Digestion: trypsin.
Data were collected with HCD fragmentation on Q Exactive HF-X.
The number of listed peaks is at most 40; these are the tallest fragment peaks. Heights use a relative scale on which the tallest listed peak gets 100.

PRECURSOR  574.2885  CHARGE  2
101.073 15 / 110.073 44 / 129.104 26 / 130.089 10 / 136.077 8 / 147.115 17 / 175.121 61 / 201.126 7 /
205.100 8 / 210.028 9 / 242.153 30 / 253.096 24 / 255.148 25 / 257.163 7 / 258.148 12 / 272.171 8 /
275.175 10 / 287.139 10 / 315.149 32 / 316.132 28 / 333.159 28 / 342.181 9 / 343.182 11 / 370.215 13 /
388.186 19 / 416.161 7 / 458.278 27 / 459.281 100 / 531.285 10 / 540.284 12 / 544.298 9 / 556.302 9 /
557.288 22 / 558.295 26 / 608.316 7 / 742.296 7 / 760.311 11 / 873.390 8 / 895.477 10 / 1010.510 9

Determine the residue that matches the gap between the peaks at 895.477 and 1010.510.
The peaks are 115.033 apart, matching aspartate (D) with residue mass 115.027.

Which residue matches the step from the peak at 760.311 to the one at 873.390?
The separation is 113.079, consistent with leucine or isoleucine (L/I) at residue mass 113.084.

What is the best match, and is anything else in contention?
HDYWSALQK (firm)

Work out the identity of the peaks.
101.073 imm. Q, 110.073 imm. H, 129.104 y1-H2O, 130.089 y1-NH3, 136.077 imm. Y, 147.115 y1, 253.096 b2, 257.163 y2-H2O, 258.148 y2-NH3, 275.175 y2, 416.161 b3, 742.296 b6-H2O, 760.311 b6, 873.390 b7, 895.477 y7, 1010.510 y8

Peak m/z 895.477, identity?
Peak at m/z 895.477, assigned y7: the last 7 residues (YWSALQK), charge 1+.